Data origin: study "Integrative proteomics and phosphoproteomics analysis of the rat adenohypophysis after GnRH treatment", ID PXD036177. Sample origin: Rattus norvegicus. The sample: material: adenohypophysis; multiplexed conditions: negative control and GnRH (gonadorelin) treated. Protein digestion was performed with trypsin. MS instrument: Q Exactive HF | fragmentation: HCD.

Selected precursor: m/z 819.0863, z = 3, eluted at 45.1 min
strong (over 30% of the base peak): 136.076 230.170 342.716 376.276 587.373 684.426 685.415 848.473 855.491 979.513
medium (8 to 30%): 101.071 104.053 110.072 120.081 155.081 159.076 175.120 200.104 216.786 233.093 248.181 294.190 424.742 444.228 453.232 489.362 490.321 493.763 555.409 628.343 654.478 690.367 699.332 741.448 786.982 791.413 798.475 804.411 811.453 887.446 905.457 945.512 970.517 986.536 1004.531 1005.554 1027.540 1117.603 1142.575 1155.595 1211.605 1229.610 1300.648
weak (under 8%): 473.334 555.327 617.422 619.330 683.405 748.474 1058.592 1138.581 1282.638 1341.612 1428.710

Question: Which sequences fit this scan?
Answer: (tmt)-LGGLDYMYSAQGN(deam)GGGPPNK(tmt), near certain, 99%

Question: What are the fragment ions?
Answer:
101.07 → imm Q
104.05 → imm M
136.08 → imm Y
155.08 → int. GP
159.08 → int. SA
200.10 → int. AQ
230.17 → cleaved tag
294.19 → y3^2
342.72 → y4^2
376.28 → y1
490.32 → y2
587.37 → y3
684.43 → y4
685.42 → b5
741.45 → y5
798.48 → y6
848.47 → b6
855.49 → y7
970.52 → y8
979.51 → b7
1027.54 → y9
1138.58 → y10-17
1142.58 → b8
1155.60 → y10
1211.61 → b9-18
1229.61 → b9
1282.64 → b10-18
1300.65 → b10
1428.71 → b11